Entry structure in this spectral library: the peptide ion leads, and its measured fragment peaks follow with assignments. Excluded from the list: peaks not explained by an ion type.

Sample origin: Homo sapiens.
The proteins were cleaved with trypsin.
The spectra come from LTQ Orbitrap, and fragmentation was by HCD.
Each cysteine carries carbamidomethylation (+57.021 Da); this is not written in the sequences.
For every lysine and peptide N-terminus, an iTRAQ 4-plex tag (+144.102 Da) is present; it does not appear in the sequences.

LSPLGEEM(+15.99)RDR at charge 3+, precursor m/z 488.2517
145.109	17	tag ion
158.092	4	y1-NH3
175.119	24	y1
230.198	2	a1
258.193	4	b1
290.146	4	y2
345.225	4	b2
466.920	100	precursor-CH4SO+++
482.249	4	precursor-H2O+++
555.362	4	b4
571.283	19	y10-CH4SO++
603.282	4	y10++
612.383	5	b5
644.821	2	b10++
741.426	5	b6
870.470	2	b7
Match probability: 99%

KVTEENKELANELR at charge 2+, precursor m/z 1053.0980
112.086	16	R-NH3 immonium
145.108	21	tag ion
157.108	8	y1-H2O
158.092	18	y1-NH3
175.119	57	y1
271.176	23	y2-NH3
288.203	100	y2
417.244	18	y3
417.306	57	b1
488.380	48	a2
514.260	10	y4-NH3
516.373	49	b2
531.288	29	y4
599.411	46	b3-H2O
602.324	33	y5
695.897	15	b8++
715.407	45	y6
728.450	16	b4-H2O
746.464	29	b4
752.436	16	b9++
844.452	11	y7
875.507	10	b5
Match probability: 99%

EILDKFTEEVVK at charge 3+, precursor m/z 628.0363
120.081	39	F immonium
145.109	31	tag ion
274.152	11	b1
291.215	100	y1
387.236	13	b2
390.284	32	y2
444.278	11	b5++
489.352	21	y3
500.320	8	b3
517.809	5	b6++
559.332	13	b7-H2O++
615.347	25	b4
618.393	14	y4
622.032	12	precursor-H2O+++
632.854	13	b8++
634.378	41	y8++
691.892	6	y9++
697.376	19	b9++
746.912	10	b10++
804.972	5	y11++
848.487	4	y6
Match probability: 99%

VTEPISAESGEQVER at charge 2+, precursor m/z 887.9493
112.086	4	R-NH3 immonium
145.109	37	tag ion
175.118	9	y1
216.182	11	a1
227.102	5	int EP
244.177	29	b1
327.214	9	b2-H2O
345.225	12	b2
403.229	6	y3
446.272	24	a3
456.255	24	b3-H2O
474.267	100	b3
513.279	5	y4-H2O
531.288	10	y4
571.322	12	b4
656.412	4	a5
684.403	10	b5
717.353	6	y6
804.381	8	y7
1091.500	3	y10
Match probability: 99%

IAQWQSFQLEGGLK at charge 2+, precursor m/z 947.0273
120.081	49	F immonium
145.109	54	tag ion
159.091	13	W immonium
230.197	10	a1
258.192	16	b1
291.214	100	y1
329.230	9	b2
404.298	29	y2
429.294	24	a3
457.288	97	b3
461.319	26	y3
500.330	6	y4-H2O
518.342	85	y4
615.373	22	a4
629.373	12	y5-H2O
643.368	20	b4
647.385	33	y5
760.469	17	y6
771.421	9	b5
Match probability: 99%